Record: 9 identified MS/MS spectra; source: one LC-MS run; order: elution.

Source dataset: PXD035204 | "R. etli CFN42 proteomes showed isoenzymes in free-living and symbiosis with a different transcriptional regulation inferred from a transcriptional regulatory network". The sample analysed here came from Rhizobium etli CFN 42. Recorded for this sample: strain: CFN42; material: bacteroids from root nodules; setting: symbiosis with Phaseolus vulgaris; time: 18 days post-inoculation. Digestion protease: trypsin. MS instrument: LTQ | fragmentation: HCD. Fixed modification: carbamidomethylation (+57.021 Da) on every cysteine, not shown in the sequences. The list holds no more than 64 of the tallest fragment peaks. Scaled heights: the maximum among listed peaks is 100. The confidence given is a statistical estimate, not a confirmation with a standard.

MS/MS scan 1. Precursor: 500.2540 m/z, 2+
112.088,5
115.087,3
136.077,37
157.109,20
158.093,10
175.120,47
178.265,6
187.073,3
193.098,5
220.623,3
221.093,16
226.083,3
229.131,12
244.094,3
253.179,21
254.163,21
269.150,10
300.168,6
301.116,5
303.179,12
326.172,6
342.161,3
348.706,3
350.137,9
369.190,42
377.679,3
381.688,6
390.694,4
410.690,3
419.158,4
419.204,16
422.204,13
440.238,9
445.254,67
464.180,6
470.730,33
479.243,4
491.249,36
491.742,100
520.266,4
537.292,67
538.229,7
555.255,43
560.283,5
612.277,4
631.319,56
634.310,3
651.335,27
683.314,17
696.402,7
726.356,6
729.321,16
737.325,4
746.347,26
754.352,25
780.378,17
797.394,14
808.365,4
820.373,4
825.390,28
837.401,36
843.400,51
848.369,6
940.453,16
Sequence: RPDADGAAAR
ID confidence: almost certain, 99%
Lower-ranked matches: none
Molecular formula: C39H66N16O15 | Mass error: +4.1 ppm | Intensity explained: 63% | Cleavages seen: 9 of 9 | Residues whose order the peaks leave open: none
Matched peaks: 112.088 is imm(R-NH3), 157.109 is y1-H2O, 158.093 is y1-NH3, 175.120 is y1, 187.073 is int(DA), 229.131 is y2-NH3, 244.094 is int(ADG), 254.163 is b2, 300.168 is y3-NH3, 342.161 is b7^2+, 369.190 is b3, 377.679 is b8^2+, 422.204 is y9^2+, 445.254 is y5, 491.249 is p-H2O^2+, 491.742 is p-NH3^2+, 538.229 is b5-NH3, 555.255 is b5, 560.283 is y6, 612.277 is b6, 631.319 is y7, 683.314 is b7, 726.356 is a8, 729.321 is y8-NH3, 737.325 is b8-NH3, 746.347 is y8, 754.352 is b8, 797.394 is a9, 808.365 is b9-NH3, 825.390 is b9, 843.400 is y9

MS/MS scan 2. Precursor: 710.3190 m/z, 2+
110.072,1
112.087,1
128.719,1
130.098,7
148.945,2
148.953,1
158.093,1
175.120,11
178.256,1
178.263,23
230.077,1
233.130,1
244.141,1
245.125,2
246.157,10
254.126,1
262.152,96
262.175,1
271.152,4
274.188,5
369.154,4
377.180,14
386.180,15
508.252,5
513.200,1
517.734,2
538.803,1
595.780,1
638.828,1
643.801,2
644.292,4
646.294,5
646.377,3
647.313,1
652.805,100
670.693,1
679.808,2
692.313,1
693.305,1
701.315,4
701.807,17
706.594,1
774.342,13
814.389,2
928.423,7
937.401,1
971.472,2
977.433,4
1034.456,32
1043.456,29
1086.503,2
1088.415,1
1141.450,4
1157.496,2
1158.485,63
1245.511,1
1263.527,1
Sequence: N(+0.98)NRPYPANDDSR
ID confidence: almost certain, 98%
Lower-ranked matches: none
Molecular formula: C57H86N20O23 | Mass error: +4.2 ppm | Intensity explained: 84% | Cleavages seen: 10 of 11 | Residues whose order the peaks leave open: P6-A7
Matched peaks: 112.087 is imm(R-NH3), 158.093 is y1-NH3, 175.120 is y1, 230.077 is b2, 244.141 is y2-H2O, 245.125 is y2-NH3, 262.152 is y2, 271.152 is int(NR), 369.154 is b3-NH3, 377.180 is y3, 386.180 is b3, 513.200 is int(PANDD), 517.734 is y9^2+, 595.780 is y10^2+, 643.801 is y11-H2O^2+, 644.292 is y11-NH3^2+, 646.294 is b5, 652.805 is y11^2+, 701.315 is p-H2O^2+, 701.807 is p-NH3^2+, 774.342 is y7, 814.389 is b7, 928.423 is b8, 937.401 is y8, 1034.456 is y9, 1043.456 is b9, 1141.450 is b10-NH3, 1158.485 is b10, 1245.511 is b11

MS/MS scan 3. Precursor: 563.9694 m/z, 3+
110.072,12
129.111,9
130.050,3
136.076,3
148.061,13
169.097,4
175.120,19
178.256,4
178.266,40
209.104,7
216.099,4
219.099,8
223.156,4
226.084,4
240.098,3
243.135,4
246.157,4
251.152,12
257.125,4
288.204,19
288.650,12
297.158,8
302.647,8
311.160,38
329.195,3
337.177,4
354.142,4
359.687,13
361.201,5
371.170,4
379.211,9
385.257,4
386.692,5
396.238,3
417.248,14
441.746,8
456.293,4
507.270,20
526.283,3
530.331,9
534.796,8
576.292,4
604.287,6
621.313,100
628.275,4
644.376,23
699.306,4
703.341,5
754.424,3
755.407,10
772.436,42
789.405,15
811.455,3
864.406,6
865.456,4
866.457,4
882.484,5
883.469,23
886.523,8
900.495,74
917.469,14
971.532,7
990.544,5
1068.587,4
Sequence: HLQQNPAQQNIELR isolated at M+1
ID confidence: almost certain, 99%
Lower-ranked matches: none
Molecular formula: C71H117N25O23 | Intensity explained: 75% | Cleavages seen: 12 of 13 | Residues whose order the peaks leave open: H1-L2
Matched peaks: 110.072 is imm(H), 169.097 is int(PA), 175.120 is y1, 223.156 is a2, 243.135 is int(IE), 251.152 is b2, 257.125 is int(QQ), 288.204 is y2, 297.158 is int(PAQ), 302.647 is b5-NH3^2+, 311.160 is b5^2+, 359.687 is b6^2+, 361.201 is b3-H2O, 371.170 is int(QQN), 379.211 is b3, 386.692 is b7-NH3^2+, 417.248 is y3, 441.746 is y7-H2O^2+, 507.270 is b4, 526.283 is y9-NH3^2+, 530.331 is y4, 534.796 is y9^2+, 604.287 is b5-NH3, 621.313 is b5, 644.376 is y5, 754.424 is y6-H2O, 755.407 is y6-NH3, 772.436 is y6, 789.405 is b7, 882.484 is y7-H2O, 883.469 is y7-NH3, 900.495 is y7, 917.469 is b8, 971.532 is y8, 1068.587 is y9

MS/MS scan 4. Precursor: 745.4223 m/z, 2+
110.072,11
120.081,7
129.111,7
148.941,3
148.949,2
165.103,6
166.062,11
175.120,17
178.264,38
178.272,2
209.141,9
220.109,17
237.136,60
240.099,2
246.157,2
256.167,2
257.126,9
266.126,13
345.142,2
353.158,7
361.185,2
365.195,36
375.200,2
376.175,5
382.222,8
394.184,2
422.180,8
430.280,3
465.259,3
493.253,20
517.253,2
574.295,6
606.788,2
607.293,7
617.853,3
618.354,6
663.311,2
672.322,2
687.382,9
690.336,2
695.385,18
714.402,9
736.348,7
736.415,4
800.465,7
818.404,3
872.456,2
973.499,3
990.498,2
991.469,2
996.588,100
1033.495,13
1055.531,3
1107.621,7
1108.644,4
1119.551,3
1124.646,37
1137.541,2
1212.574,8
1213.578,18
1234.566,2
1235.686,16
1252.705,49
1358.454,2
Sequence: VHQQPVLIQAAER isolated at M+1
ID confidence: almost certain, 99%
Lower-ranked matches: none
Molecular formula: C65H109N21O19 | Intensity explained: 65% | Cleavages seen: 9 of 12 | Residues whose order the peaks leave open: P5-V6, Q9-A10, A11-E12
Matched peaks: 110.072 is imm(H), 175.120 is y1, 209.141 is a2, 237.136 is b2, 257.126 is int(QQ), 266.126 is int(HQ), 365.195 is b3, 375.200 is y3, 394.184 is int(HQQ), 465.259 is a4, 493.253 is b4, 574.295 is y5, 617.853 is y11-H2O^2+, 618.354 is y11-H2O^2+ isotope, 687.382 is y6, 695.385 is y12^2+, 800.465 is y7, 996.588 is y9, 1107.621 is y10-NH3, 1124.646 is y10, 1235.686 is y11-NH3, 1252.705 is y11

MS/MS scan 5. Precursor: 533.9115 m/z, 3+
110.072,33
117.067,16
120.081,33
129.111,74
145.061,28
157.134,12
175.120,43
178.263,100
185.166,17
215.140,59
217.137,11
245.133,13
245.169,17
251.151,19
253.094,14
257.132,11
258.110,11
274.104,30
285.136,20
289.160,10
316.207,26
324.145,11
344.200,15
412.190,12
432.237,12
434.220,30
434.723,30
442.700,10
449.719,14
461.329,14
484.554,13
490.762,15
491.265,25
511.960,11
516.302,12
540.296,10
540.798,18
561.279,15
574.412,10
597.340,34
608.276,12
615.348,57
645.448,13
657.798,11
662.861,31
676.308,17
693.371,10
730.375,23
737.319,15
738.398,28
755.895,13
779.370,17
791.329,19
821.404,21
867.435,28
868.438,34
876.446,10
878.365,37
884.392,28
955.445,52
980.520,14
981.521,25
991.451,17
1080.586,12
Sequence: FHWHLSDDEAWR isolated at M+1
ID confidence: almost certain, 99%
Lower-ranked matches: none
Molecular formula: C74H95N21O20 | Intensity explained: 19% | Cleavages seen: 9 of 11 | Residues whose order the peaks leave open: W3-H4, A10-W11
Matched peaks: 110.072 is imm(H), 120.081 is imm(F), 175.120 is y1, 285.136 is b2, 432.237 is y3, 484.554 is y11^3+, 561.279 is y4, 608.276 is b4, 657.798 is y10^2+, 676.308 is y5, 791.329 is y6, 878.365 is y7, 991.451 is y8

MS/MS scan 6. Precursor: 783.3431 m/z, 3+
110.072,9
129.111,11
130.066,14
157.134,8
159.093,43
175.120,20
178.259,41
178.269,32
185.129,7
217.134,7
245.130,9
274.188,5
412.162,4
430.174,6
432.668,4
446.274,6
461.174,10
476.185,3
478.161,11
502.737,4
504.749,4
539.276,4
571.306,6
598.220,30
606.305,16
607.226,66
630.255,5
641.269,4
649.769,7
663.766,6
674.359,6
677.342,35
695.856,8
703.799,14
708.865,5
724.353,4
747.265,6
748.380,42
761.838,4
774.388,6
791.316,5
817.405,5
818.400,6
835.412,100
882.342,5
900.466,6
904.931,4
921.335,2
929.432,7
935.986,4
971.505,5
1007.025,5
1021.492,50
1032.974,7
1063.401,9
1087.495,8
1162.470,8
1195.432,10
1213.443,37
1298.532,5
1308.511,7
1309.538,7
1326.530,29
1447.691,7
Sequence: EYHAEHDSEDIWSAACTAVR isolated at M+1
ID confidence: almost certain, 99%
Lower-ranked matches: none
Molecular formula: C99H143N29O36S | Intensity explained: 64% | Cleavages seen: 12 of 19 | Residues whose order the peaks leave open: E1-H3, A4-E5, H6-D7, S8-D10, T17-A18
Matched peaks: 110.072 is imm(H), 159.093 is imm(W), 175.120 is y1, 274.188 is y2, 412.162 is b3-H2O, 430.174 is b3, 432.668 is b7-H2O^2+, 446.274 is y4, 476.185 is b8-H2O^2+, 502.737 is y9-NH3^2+, 598.220 is b10-H2O^2+, 606.305 is y5, 607.226 is b10^2+, 630.255 is b5, 663.766 is b11^2+, 677.342 is y6, 748.380 is y7, 791.316 is b13-H2O^2+, 817.405 is y8-H2O, 835.412 is y8, 882.342 is b7, 1021.492 is y9, 1195.432 is b10-H2O, 1213.443 is b10, 1298.532 is a11, 1308.511 is b11-H2O, 1326.530 is b11

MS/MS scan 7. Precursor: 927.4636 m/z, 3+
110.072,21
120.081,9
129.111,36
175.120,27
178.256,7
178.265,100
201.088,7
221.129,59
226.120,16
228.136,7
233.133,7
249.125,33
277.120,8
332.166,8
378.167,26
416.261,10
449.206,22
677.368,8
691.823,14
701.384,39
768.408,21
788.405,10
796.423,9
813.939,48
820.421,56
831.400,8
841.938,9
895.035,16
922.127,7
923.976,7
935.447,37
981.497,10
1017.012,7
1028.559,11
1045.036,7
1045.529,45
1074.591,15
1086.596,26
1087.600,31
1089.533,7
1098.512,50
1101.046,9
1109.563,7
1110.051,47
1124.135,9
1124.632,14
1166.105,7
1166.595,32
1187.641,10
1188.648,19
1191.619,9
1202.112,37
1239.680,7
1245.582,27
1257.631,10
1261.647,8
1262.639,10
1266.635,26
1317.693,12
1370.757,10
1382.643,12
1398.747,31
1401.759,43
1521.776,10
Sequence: TFEALEGANRPIVHFYN(+0.98)STSELQR
ID confidence: almost certain, 99%
Lower-ranked matches: none
Molecular formula: C123H186N34O40 | Mass error: +4.5 ppm | Intensity explained: 55% | Cleavages seen: 15 of 23 | Residues whose order the peaks leave open: T1-F2, N9-R10, P11-V13, S18-E21, L22-Q23
Matched peaks: 110.072 is imm(H), 120.081 is imm(F), 175.120 is y1, 201.088 is int(EA), 221.129 is a2, 249.125 is b2, 277.120 is int(FE), 378.167 is b3, 416.261 is y3, 449.206 is b4, 691.823 is y11^2+, 768.408 is b14^2+, 820.421 is y7, 841.938 is b15^2+, 935.447 is y8, 981.497 is y16^2+, 1017.012 is y17^2+, 1045.529 is y18^2+, 1089.533 is b10, 1098.512 is y9, 1101.046 is y19-H2O^2+, 1110.051 is y19^2+, 1166.595 is y20^2+, 1202.112 is y21^2+, 1245.582 is y10, 1257.631 is y22-H2O^2+, 1266.635 is y22^2+, 1370.757 is a13, 1382.643 is y11, 1398.747 is b13

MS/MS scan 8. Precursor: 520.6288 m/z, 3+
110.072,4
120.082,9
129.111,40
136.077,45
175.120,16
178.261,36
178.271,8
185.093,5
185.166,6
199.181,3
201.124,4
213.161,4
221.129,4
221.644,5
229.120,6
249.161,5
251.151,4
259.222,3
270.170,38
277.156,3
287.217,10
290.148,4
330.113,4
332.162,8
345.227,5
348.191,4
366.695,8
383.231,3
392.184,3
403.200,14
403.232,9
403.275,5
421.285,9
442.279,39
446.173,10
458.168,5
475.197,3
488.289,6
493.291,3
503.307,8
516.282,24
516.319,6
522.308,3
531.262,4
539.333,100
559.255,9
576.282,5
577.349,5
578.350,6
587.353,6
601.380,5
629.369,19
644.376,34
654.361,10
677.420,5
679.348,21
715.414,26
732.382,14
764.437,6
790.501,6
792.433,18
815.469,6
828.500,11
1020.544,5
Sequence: IPAYALYIDPPLGR isolated at M+1
ID confidence: almost certain, 99%
Lower-ranked matches: none
Molecular formula: C75H115N17O19 | Intensity explained: 53% | Cleavages seen: 8 of 13 | Residues whose order the peaks leave open: I1-A5, L12-G13
Matched peaks: 136.077 is imm(Y), 175.120 is y1, 201.124 is int(ID-CO), 221.644 is y4^2+, 229.120 is int(ID), 249.161 is int(LY-CO), 270.170 is y5^2+, 277.156 is int(LY), 332.162 is int(PAY), 345.227 is y3, 348.191 is int(YAL), 392.184 is int(YID), 403.200 is int(PAYA), 442.279 is y4, 488.289 is a5, 516.282 is b5, 539.333 is y5, 629.369 is b6, 654.361 is y6, 679.348 is int(PAYALY), 764.437 is a7, 792.433 is b7, 1020.544 is b9

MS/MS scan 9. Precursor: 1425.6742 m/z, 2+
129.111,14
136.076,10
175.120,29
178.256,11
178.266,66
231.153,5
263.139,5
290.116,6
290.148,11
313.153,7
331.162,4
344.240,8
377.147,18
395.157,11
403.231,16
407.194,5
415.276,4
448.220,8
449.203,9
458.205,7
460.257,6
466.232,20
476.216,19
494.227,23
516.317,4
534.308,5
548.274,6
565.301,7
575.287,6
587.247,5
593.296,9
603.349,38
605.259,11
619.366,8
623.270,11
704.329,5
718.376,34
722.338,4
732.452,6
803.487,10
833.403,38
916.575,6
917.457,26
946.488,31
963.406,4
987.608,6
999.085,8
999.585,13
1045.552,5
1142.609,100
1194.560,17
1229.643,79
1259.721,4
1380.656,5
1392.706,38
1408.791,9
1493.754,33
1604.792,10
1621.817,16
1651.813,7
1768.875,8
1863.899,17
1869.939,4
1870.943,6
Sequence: VSGSYVEN(+0.98)GSTFQTYSPVIDDSLLDR
ID confidence: highly likely, 90%
Lower-ranked matches: none
Molecular formula: C124H188N30O47 | Mass error: +3.3 ppm | Intensity explained: 66% | Cleavages seen: 20 of 25 | Residues whose order the peaks leave open: V1-S4, N8-S10
Matched peaks: 136.076 is imm(Y), 175.120 is y1, 263.139 is int(YV), 290.148 is y2, 313.153 is b4-H2O, 331.162 is b4, 395.157 is int(SGSY), 403.231 is y3, 407.194 is int(GSYV), 449.203 is int(TYSP), 466.232 is a5, 476.216 is b5-H2O, 494.227 is b5, 516.317 is y4, 565.301 is a6, 575.287 is b6-H2O, 593.296 is b6, 603.349 is y5, 704.329 is b7-H2O, 718.376 is y6, 722.338 is b7, 833.403 is y7, 946.488 is y8, 963.406 is b10-H2O, 1045.552 is y9, 1142.609 is y10, 1229.643 is y11, 1392.706 is y12, 1493.754 is y13, 1604.792 is y14-NH3, 1621.817 is y14, 1768.875 is y15, 1869.939 is y16, 1870.943 is y16 isotope